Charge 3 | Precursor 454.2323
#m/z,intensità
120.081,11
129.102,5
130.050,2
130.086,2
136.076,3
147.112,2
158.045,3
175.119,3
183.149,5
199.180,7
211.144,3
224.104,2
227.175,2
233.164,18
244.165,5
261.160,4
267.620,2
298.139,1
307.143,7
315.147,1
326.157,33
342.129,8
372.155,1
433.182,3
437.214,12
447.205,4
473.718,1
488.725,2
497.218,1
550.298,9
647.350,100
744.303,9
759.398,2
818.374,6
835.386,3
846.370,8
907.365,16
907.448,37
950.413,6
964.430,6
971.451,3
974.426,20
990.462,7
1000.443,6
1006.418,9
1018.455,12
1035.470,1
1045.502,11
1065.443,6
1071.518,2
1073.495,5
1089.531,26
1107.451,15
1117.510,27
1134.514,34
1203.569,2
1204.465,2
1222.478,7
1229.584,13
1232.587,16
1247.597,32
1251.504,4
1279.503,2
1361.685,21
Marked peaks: 120.081 imm(F) | 129.102 y1-H2O | 130.086 y1-NH3 | 136.076 imm(Y) | 147.112 y1 | 199.180 a2 | 227.175 b2 | 244.165 y2 | 818.374 a7 | 846.370 b7 | 971.451 y9 | 990.462 a9 | 1000.443 b9-H2O | 1018.455 b9 | 1134.514 y10 | 1229.584 y11-H2O | 1247.597 y11
Suggested sequence: LLYAFAEATVPK with a calcium ion in place of two protons (+37.947 Da) (unlocalised)
How sure: 0.90

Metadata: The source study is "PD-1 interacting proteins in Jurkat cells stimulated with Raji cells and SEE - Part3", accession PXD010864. The sample was taken from Homo sapiens. The sample: strain: Jurkat T cells with Raji B cells; material: cell lysate; extract: Strep-Tactin affinity purification of PD-1 complexes. The protease here was trypsin. The instrument used was Orbitrap Fusion Lumos. Multiply charged fragments may be listed at their singly charged m/z, since the data were charge-deconvoluted.